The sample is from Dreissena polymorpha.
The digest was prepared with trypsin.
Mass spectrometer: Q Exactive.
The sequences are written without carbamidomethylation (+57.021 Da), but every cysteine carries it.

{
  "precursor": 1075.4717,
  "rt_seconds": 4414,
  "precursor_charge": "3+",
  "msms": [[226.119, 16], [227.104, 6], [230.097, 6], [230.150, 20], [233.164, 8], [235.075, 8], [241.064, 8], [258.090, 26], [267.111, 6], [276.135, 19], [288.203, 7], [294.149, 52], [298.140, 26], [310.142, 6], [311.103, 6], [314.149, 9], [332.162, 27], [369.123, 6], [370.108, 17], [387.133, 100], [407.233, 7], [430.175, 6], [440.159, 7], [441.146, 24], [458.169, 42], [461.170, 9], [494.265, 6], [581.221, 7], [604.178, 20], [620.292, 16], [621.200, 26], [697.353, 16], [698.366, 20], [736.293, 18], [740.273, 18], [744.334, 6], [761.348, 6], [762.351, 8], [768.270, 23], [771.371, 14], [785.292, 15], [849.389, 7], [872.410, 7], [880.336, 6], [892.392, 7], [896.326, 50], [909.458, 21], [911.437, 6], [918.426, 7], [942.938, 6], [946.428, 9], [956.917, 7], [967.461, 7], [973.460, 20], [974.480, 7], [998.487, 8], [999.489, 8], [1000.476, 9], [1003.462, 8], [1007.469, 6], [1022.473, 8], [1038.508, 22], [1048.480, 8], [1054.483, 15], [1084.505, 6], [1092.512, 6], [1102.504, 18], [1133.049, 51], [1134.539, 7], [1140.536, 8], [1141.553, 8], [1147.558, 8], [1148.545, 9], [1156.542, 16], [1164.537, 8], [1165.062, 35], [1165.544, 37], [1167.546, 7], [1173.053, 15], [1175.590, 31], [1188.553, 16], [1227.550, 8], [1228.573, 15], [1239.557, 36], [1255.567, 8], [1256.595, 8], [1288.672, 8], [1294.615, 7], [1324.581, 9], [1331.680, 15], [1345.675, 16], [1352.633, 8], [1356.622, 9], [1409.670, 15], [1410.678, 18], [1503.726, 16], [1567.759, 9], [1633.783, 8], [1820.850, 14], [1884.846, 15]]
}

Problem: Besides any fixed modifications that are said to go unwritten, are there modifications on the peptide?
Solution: Yes, it has oxidation on M5 and oxidation on M27.

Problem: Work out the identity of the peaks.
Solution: 294.15 is y2, 407.23 is y3, 494.27 is y4, 771.37 is y6, 872.41 is y7, 973.46 is y8, 1102.50 is y9, 1239.56 is y10, 620.29 is y10++, 1352.63 is y11, 1409.67 is y12, 1567.76 is y14, 1884.85 is y17, 942.94 is y17++, 1165.06 is y21++, 258.09 is b2, 387.13 is b3, 621.20 is b5, 768.27 is b6, 896.33 is b7, 230.15 is y2-CH4SO, 276.14 is y2-H2O, 1038.51 is y9-CH4SO, 1084.51 is y9-H2O, 1345.68 is y12-CH4SO, 1820.85 is y17-CH4SO, 1133.05 is y21-CH4SO++, 1156.54 is y21-NH3++, 369.12 is b3-H2O, 230.10 is a2, 740.27 is a6, 314.15 is int. PSF-H2O, 332.16 is int. PSF, 461.17 is int. PESM[Oxidation], 736.29 is int. PESM[Oxidation]FQ, 1410.68 is y12 isotope

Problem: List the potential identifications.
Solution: {"CPESM[Oxidation]FQPSFLGMESAGIHETTYNSIM[Oxidation]K": "almost certain"}

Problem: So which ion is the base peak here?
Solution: m/z: 387.133 | Ion: b3 | Description: the first 3 residues (CPE), charge 1+